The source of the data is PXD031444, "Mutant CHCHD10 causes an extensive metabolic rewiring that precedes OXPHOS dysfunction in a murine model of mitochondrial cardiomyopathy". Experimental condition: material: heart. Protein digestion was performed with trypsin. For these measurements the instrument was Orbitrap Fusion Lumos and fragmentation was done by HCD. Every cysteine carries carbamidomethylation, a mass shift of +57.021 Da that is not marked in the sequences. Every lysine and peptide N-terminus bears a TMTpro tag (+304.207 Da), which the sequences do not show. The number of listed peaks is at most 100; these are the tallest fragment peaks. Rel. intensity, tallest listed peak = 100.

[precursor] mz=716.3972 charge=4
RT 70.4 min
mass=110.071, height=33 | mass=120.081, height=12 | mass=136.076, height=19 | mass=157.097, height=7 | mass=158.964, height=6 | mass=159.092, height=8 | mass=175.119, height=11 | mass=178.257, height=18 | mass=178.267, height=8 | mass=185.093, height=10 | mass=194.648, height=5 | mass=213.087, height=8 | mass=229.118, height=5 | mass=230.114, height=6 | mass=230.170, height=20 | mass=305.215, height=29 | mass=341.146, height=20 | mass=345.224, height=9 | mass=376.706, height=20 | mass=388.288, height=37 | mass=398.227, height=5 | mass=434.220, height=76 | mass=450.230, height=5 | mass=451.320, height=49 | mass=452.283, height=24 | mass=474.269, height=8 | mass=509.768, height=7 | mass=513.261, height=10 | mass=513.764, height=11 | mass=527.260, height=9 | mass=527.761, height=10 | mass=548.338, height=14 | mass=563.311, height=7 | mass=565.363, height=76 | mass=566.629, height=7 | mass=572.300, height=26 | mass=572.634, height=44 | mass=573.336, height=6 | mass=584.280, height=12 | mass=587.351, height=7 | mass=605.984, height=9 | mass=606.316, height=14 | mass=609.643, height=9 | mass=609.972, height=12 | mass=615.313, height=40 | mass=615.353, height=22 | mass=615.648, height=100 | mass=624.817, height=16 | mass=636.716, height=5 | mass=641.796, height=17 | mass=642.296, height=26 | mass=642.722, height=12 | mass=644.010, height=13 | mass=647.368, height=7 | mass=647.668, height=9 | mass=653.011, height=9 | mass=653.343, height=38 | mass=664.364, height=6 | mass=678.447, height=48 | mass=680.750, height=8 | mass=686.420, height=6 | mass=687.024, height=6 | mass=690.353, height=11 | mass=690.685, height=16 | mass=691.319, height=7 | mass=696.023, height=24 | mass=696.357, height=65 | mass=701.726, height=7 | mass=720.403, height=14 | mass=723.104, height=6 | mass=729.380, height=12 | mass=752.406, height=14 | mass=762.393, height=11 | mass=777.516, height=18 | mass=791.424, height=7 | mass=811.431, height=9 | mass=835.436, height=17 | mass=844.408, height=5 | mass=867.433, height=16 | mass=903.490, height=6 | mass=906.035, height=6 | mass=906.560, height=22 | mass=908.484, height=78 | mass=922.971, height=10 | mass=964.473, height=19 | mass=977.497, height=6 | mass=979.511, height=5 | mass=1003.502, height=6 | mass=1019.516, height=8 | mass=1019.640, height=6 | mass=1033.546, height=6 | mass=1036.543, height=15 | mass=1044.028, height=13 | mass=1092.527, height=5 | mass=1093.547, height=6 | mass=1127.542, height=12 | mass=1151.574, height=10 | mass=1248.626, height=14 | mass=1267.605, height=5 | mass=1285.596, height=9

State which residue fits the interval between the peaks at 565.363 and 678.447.
Observed 113.084, residue mass 113.084, matched to leucine or isoleucine (L/I).

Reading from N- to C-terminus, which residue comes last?
The residue is lysine (K).

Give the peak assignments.
451.32: y1, 565.36: y2, 678.45: y3, 777.52: y4, 906.56: y5, 1019.64: y6, 452.28: b1, 752.41: b3, 376.71: b3^2, 867.43: b4, 434.22: b4^2, 527.26: b5^2, 584.28: b6^2, 641.80: b7^2, 572.30: b8^3, 615.31: b9^3, 653.01: b10^3, 696.02: b11^3, 548.34: y2-17, 587.35: a2, 791.42: NDKE internal, 110.07: immonium H, 120.08: immonium F, 136.08: immonium Y, 159.09: immonium W, 305.22: tag ion, 527.76: b5^2 M+1, 572.63: b8^3 M+1, 642.30: b7^2 M+1

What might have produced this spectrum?
FYHDWNDKEIEVLNK
Confidence: confident, 99%

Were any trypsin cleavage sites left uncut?
missed=1; after K8.